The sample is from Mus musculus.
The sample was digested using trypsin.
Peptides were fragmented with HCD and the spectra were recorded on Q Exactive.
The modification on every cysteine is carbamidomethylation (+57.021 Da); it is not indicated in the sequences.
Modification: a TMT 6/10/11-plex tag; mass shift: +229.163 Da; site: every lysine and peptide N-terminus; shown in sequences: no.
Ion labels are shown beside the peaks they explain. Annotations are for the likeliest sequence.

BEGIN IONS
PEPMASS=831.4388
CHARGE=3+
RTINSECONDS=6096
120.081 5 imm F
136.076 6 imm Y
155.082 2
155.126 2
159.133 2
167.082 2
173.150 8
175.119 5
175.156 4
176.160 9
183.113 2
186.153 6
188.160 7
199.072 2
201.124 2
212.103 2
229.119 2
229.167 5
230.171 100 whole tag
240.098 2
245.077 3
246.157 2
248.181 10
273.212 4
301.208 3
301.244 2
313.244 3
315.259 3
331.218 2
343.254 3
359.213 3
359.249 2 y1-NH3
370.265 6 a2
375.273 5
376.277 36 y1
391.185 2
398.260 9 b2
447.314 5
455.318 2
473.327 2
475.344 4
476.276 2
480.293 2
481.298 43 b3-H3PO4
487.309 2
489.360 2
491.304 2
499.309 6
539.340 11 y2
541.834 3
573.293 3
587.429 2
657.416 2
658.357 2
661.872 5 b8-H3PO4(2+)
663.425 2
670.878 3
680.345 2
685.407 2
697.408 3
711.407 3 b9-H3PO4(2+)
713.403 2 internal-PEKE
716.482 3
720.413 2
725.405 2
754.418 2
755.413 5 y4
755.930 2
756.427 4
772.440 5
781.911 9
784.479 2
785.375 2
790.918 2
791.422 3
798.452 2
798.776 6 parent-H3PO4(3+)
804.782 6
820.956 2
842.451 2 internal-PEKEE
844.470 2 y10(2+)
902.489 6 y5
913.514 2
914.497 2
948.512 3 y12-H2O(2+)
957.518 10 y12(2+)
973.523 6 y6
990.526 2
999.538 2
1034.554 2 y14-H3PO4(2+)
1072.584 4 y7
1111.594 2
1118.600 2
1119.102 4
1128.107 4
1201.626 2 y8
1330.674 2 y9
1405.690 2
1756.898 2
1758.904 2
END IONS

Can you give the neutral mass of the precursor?
It comes to 2491.295 Da, via (m/z − 1.00728) × 3.

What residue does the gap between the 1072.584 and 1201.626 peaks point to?
With a residue mass of 129.043, glutamate (E) matches the gap of 129.042.

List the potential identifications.
PAT[+79.9663]PEKEEVAFSEYK
Match probability: 0.99

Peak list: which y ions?
y1, y2, y4, y5, y6, y7, y8, y9, y10 and y12.